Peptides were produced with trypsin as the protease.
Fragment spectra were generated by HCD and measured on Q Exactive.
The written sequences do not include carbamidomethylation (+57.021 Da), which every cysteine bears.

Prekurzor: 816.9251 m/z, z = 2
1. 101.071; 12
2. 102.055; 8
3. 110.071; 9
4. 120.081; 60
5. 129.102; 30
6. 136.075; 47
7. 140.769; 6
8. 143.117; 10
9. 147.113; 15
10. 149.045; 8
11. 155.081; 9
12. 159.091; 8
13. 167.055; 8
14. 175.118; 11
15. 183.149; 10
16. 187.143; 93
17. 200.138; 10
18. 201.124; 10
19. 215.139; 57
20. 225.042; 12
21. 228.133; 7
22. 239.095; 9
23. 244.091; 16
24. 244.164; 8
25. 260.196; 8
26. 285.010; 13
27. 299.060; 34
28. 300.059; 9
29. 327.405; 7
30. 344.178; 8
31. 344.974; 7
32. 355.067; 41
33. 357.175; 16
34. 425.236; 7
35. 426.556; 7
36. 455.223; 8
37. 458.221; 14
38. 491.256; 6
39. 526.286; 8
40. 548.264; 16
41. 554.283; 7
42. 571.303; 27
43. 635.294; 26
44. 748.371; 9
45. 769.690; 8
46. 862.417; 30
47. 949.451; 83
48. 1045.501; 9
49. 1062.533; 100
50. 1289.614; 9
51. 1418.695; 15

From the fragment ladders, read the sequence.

The neutral mass is 1631.836 Da for the 2+ precursor at m/z 816.9251.

y fragments, read from the C-terminus, starting with one water and one proton (19.018):
y1 147.113: +128.095 = K
y(n) 548.264: +401.151 = a gap (residues unknown)
y(n) 635.294: +87.030 = S
y(n) 748.371: +113.077 = L/I
y(n) 862.417: +114.046 = N
y(n) 949.451: +87.034 = S
y(n) 1062.533: +113.082 = L/I
y(n) 1418.695: +356.162 = a gap (residues unknown)
MH+ minus the last y ion: 214.15 = a mass that would fit L/I + T

b series | from N-terminus | start H+ (1.007):
b2 215.139: +214.132 = a mass that would fit L/I + T
b3 344.178: +129.039 = E
b4 458.221: +114.043 = N
b5 571.303: +113.082 = L/I

From these steps alone: (214.132 Da)ENLLSNLS(401.151 Da)K. I and L are not distinguished.

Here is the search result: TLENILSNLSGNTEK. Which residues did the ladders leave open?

The gap of 214.132 is TL, calculated 214.132.
The gap of 401.151 is GNTE, calculated 401.155.
Whole peptide: calculated 1631.837 Da, measured 1631.836.

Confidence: firm, 99%
Ions assigned: imm. E (102.055); y1-H2O+ (129.102); y1+ (147.113); a2+ (187.143); int NI-CO (200.138); int LS (201.124); b2+ (215.139); int NI (228.133); int EN (244.091); b3+ (344.178); int LEN (357.175); b4+ (458.221); y5+ (548.264); b5-NH3+ (554.283); b5+ (571.303); y6+ (635.294); y7+ (748.371); y8+ (862.417); y9+ (949.451); y10-NH3+ (1045.501); y10+ (1062.533); y13+ (1418.695)